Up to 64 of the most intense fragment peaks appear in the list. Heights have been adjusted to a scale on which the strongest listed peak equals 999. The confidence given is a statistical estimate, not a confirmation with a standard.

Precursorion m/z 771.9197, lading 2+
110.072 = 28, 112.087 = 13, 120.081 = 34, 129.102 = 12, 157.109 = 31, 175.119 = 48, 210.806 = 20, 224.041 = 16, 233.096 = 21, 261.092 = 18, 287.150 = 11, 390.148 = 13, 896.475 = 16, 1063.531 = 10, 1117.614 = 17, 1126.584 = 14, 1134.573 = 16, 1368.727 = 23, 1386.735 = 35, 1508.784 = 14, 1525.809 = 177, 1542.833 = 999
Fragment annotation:
y1: 175.12
y8: 896.48
y10: 1126.58
y12: 1386.74
b10: 1117.61
b12: 1368.73
y1-H2O: 157.11
b2-NH3: 287.15
precursor: 1542.83
imm H: 110.07
imm R-NH3: 112.09
imm F: 120.08
Assignment: RFIMVSALQAHNR
Assignment confidence: very likely
Also possible: -
Formula: C67H111N23O17S
Theoretical neutral mass: 1541.8249 Da
Error: -0.0 ppm
Explained intensity: 80%
Organism: Bacillus subtilis

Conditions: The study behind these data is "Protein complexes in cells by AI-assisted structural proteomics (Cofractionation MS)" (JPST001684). Organism(s): Bacillus subtilis subsp. subtilis str. 168. Sample conditions: strain: 168. Digestion: trypsin. The spectra were recorded on Q Exactive.